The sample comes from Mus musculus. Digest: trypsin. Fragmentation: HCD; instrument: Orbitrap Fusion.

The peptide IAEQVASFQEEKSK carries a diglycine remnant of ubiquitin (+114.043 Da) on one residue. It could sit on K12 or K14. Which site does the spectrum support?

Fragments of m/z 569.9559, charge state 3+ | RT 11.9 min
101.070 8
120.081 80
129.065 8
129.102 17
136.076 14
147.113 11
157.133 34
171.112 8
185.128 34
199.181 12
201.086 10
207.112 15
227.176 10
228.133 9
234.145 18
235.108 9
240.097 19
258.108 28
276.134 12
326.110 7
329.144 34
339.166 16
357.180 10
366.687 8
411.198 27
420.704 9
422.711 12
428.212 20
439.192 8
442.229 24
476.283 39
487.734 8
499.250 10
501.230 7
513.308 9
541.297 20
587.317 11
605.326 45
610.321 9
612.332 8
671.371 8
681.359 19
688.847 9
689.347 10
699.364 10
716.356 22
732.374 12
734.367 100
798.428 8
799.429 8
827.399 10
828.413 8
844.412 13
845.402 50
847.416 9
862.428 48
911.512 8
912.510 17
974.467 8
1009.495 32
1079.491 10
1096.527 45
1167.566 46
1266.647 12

IAEQVASFQEEK(gg)SK, with K12 as the site. y1+ at 147.113 and y2+ at 234.145 can be explained by K12 but not by K14.

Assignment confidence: 0.99
Ions assigned:
  101.070 immonium Q
  120.081 immonium F
  129.102 y1-H2O+
  147.113 y1+
  157.133 a2+
  171.112 internal VA
  185.128 b2+
  201.086 internal AE
  207.112 internal SF-CO
  228.133 internal QV
  234.145 y2+
  235.108 internal SF
  240.097 internal EQ-H2O
  258.108 internal EQ
  276.134 internal FQ
  329.144 internal AEQ
  339.166 internal EQV-H2O
  357.180 internal EQV
  422.711 y6-H2O++
  428.212 internal AEQV
  442.229 b4+
  476.283 y3+
  501.230 internal EEK(gg)
  541.297 b5+
  587.317 y4-H2O+
  605.326 y4+
  612.332 b6+
  671.371 a7+
  681.359 b7-H2O+
  688.847 y11-H2O++
  689.347 y11-H2O++ isotope
  699.364 b7+
  716.356 y5-H2O+
  734.367 y5+
  844.412 y6-H2O+
  845.402 y6-NH3+
  862.428 y6+
  1009.495 y7+
  1079.491 y8-NH3+
  1096.527 y8+
  1167.566 y9+